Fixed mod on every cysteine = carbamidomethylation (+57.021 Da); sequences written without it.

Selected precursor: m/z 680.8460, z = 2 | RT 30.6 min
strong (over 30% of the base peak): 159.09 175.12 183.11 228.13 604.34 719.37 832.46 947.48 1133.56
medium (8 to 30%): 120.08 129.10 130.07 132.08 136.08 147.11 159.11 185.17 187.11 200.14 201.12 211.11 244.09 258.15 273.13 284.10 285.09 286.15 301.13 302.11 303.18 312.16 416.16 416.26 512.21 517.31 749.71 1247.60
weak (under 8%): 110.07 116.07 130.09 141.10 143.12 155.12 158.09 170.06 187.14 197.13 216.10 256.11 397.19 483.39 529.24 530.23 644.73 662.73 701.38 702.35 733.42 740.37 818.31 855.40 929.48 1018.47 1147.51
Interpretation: INWDLDSTLQR (confidence 0.99)
Molecular formula: C59H93N17O20
Precursor mass error: -0.6 ppm
Backbone bonds with an ion: 10 of 10
From protein: F-box protein DAS1 (DAS1, P47005)
Species: Saccharomyces cerevisiae
Observed mass: 1359.677 Da
Identified fragments: y1-NH3 (158.09), imm W (159.09), y1 (175.12), a2 (200.14), b2-NH3 (211.11), b2 (228.13), internal NW-CO (273.13), y2-NH3 (286.15), internal NW (301.13), internal WD (302.11), y2 (303.18), b3-NH3 (397.19), internal NWD (416.16), y3 (416.26), b4-NH3 (512.21), y4 (517.31), b4 (529.24), y5 (604.34), y6-NH3 (702.35), y6 (719.37), y7 (832.46), y8-H2O (929.48), y8 (947.48), y9 (1133.56), y10 (1247.60)

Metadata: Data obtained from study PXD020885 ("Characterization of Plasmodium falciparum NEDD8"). Organism of origin: Saccharomyces cerevisiae. Recorded for this sample: strain: BY4741; material: anti-HA immunoprecipitate of cell lysate; genotype: rub1 deletion expressing HA-tagged P. falciparum NEDD8; treatment: anti-HA immunoprecipitation; medium: YPD; extract: in-gel tryptic digest. The proteins underwent trypsin digestion. The spectra come from Q Exactive HF, and fragmentation was by HCD.